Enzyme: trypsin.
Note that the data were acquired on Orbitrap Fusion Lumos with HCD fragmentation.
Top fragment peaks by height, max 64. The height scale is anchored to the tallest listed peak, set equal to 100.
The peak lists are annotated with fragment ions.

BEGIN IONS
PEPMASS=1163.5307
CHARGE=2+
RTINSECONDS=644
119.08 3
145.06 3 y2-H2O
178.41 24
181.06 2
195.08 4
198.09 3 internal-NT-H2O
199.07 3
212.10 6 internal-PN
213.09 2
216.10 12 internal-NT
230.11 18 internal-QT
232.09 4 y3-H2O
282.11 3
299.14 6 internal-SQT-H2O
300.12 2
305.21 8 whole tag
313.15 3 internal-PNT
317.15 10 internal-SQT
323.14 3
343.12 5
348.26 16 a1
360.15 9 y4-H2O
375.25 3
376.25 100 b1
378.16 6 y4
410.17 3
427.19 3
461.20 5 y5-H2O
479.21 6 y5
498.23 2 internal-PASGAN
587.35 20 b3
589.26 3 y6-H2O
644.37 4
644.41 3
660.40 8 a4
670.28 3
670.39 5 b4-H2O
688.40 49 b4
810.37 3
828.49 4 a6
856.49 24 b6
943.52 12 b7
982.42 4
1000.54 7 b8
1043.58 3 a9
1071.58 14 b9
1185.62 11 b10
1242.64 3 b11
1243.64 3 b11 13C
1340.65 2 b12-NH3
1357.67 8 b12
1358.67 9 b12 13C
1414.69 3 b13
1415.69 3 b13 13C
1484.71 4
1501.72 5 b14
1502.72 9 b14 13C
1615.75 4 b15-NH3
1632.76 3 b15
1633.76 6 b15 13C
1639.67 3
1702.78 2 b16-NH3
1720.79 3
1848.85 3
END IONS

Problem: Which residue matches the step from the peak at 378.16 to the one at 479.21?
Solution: Spacing 101.05 -> threonine (T), residue mass 101.05.

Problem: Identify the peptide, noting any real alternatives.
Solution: [+304.2071]-APNTPASGANGDGSMSQTQSGS
Confidence: 99%